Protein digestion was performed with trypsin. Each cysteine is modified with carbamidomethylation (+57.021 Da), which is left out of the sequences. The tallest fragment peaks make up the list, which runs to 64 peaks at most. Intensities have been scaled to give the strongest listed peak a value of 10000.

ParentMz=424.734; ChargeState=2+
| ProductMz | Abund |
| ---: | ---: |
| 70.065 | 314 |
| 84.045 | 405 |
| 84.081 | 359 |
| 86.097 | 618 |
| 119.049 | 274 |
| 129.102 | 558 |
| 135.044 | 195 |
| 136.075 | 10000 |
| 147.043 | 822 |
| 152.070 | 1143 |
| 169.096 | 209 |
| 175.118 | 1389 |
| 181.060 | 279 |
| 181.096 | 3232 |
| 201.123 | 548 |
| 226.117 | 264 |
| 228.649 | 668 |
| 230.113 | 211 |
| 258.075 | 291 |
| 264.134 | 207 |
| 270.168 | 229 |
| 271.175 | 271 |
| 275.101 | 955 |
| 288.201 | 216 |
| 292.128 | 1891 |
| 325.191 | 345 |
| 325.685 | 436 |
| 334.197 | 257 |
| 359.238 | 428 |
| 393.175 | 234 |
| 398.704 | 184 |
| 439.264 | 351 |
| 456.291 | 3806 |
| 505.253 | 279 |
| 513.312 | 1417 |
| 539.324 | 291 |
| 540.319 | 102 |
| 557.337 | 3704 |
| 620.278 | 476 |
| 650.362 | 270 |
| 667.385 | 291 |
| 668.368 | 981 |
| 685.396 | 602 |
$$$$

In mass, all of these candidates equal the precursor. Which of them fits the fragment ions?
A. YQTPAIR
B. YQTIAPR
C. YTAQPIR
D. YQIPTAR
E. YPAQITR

Option: A; peptide: YQTPAIR. Counting the matched b and y ions gives 9 for A, 7 for B, 4 for C, 4 for D and 2 for E.

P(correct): 99%
Peak labels:
70.07	Imm-P
84.05	Imm-Q-NH3
86.10	Imm-L/I
136.08	Imm-Y
169.10	int PA
175.12	y1
228.65	y4++
230.11	int QT
264.13	a2
270.17	y5-H2O++
271.18	y2-NH3
275.10	b2-NH3
288.20	y2
292.13	b2
334.20	y6-H2O++
359.24	y3
393.18	b3
439.26	y4-NH3
456.29	y4
539.32	y5-H2O
557.34	y5
667.39	y6-H2O
668.37	y6-NH3
685.40	y6